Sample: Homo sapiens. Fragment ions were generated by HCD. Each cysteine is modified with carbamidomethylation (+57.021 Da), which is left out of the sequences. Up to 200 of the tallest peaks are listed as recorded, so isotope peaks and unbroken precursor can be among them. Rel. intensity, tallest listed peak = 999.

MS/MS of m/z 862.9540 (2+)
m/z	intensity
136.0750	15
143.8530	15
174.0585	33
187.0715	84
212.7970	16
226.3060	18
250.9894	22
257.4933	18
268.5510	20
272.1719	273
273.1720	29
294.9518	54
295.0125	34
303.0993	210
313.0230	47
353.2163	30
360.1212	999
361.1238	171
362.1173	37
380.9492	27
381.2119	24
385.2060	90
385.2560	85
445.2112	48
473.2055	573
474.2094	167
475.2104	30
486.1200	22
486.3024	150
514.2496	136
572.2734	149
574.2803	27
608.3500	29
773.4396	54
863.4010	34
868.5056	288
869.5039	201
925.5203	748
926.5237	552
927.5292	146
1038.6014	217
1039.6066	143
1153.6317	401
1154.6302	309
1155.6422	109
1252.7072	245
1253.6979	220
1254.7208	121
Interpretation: (ac)-MEGLVDIGPWVTLPR, probability 0.99
Mods: acetylation on the N-terminus | Molecular formula: C79H125N19O22S | Error: -1.9 ppm | Explained intensity: 86% | Bond coverage: 11 of 14 | Species: Homo sapiens | Measured neutral mass: 1723.893 Da
What each peak is: 174.0585 [b1]; 187.0715 [internal EG]; 272.1719 [y2]; 303.0993 [b2]; 360.1212 [b3]; 361.1238 [b3 iso1]; 385.2060 [internal GLVD]; 385.2560 [y3]; 445.2112 [a4]; 473.2055 [b4]; 474.2094 [b4 iso1]; 475.2104 [b4 iso2]; 486.3024 [y4]; 572.2734 [b5]; 868.5056 [y7]; 869.5039 [y7 iso1]; 925.5203 [y8]; 926.5237 [y8 iso1]; 927.5292 [y8 iso2]; 1038.6014 [y9]; 1039.6066 [y9 iso1]; 1153.6317 [y10]; 1154.6302 [y10 iso1]; 1155.6422 [y10 iso2]; 1252.7072 [y11]